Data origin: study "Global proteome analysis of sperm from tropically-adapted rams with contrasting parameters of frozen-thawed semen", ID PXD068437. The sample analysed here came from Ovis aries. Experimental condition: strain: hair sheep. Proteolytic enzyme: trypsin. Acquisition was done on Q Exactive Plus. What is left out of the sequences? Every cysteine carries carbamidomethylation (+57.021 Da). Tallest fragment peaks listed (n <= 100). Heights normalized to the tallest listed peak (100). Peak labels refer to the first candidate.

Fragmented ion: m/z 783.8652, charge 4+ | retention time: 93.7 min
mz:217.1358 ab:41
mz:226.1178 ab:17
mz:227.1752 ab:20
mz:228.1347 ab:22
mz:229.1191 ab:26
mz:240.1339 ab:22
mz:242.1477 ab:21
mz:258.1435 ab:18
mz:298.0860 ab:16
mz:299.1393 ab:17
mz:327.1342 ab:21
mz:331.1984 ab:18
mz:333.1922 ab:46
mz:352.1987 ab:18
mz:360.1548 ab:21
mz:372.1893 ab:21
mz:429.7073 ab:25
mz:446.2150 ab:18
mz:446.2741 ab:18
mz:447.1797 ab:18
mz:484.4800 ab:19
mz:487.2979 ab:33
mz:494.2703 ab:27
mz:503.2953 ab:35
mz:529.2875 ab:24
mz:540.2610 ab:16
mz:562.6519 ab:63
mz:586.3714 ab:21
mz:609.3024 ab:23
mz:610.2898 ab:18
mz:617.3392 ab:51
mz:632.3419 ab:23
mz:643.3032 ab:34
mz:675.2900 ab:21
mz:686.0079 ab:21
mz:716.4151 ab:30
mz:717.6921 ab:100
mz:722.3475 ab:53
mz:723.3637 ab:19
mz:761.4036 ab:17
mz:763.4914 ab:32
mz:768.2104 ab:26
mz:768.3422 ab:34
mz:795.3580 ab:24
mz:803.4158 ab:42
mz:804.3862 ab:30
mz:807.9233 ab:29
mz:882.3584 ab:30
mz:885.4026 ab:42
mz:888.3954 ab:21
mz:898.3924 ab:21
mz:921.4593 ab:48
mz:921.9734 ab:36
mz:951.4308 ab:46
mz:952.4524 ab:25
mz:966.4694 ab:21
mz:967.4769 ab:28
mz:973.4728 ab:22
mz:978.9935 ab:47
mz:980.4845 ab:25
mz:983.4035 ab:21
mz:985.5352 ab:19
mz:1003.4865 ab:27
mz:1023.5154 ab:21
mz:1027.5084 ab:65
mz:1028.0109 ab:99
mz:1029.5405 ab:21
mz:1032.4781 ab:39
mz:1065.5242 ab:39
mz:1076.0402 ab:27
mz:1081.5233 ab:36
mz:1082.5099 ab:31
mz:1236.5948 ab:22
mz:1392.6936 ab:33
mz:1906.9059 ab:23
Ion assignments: y2 (333.1922), y3 (446.2741), y4 (503.2953), y5 (617.3392), y6 (803.4158), y7 (966.4694), y8 (1081.5233), b3 (372.1893), b5 (632.3419), b2-NH3 (226.1178)
Top candidate: NKEFLIACIEDHSYETTDYWNGLWK (very likely, 90%)
Elemental formula: C143H202N34O44S; Share of listed intensity explained: 14%; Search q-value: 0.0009; Species: Ovis aries; Measured neutral mass: 3131.432 Da; Residues whose order the peaks leave open: N1-E3, F4-L5, I6-T17, W24-K25